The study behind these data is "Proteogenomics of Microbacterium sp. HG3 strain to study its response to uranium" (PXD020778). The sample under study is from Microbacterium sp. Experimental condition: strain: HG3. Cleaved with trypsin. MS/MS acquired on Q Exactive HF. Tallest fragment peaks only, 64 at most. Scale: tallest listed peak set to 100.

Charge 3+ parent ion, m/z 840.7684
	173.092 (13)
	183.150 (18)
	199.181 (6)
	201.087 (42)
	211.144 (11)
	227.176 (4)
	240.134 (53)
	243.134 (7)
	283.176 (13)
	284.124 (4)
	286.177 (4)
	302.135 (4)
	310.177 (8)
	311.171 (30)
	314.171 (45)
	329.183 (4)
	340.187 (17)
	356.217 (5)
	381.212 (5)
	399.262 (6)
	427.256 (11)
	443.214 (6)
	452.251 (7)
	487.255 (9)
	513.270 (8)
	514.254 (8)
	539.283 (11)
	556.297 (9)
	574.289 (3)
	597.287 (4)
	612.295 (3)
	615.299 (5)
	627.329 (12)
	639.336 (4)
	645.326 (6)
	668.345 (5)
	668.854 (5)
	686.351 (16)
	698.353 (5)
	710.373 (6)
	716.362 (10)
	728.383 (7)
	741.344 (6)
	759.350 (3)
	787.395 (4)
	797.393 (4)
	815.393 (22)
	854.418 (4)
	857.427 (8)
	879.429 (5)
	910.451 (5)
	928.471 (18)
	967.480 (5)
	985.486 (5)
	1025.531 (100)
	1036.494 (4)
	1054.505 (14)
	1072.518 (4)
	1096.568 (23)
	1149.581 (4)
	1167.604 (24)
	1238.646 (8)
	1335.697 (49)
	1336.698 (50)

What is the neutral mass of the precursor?
Multiplying (m/z − 1.00728) by 3 gives a neutral mass of 2519.283 Da.

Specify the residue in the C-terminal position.
K, that is, lysine.

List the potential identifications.
AELIEATEAGSLPAAAPLEFSAAYK
Estimated probability: 99%
Could also be: none found

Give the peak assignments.
310.177 is y2, 381.212 is y3, 452.251 is y4, 539.283 is y5, 686.351 is y6, 815.393 is y7, 1025.531 is y9, 513.270 is y9^2, 1096.568 is y10, 1167.604 is y11, 1238.646 is y12, 1335.697 is y13, 668.345 is y13^2, 201.087 is b2, 314.171 is b3, 427.256 is b4, 556.297 is b5, 627.329 is b6, 728.383 is b7, 857.427 is b8, 928.471 is b9, 985.486 is b10, 1072.518 is b11, 710.373 is b7-H2O, 910.451 is b9-H2O, 967.480 is b10-H2O, 1054.505 is b11-H2O, 173.092 is a2, 286.177 is a3, 399.262 is a4, 183.150 is internal LP-CO, 199.181 is internal LI-CO, 211.144 is internal LP, 227.176 is internal LI, 240.134 is internal PAA, 243.134 is internal EL, 284.124 is internal EAT-H2O, 302.135 is internal EAT, 311.171 is internal PAAA, 329.183 is internal AGSL, 340.187 is internal PLE, 356.217 is internal ELI, 487.255 is internal PLEF, 574.289 is internal PLEFS, 645.326 is internal PLEFSA, 1336.698 is y13 isotope

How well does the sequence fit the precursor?
The m/z should be 840.7671 in theory, so the error is +1.5 ppm.

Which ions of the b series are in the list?
b2, b3, b4, b5, b6, b7, b8, b9, b10 and b11.

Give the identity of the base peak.
The m/z 1025.531 peak is y9, meaning the last 9 residues (PLEFSAAYK), charge 1+.

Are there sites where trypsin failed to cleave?
Count: 0.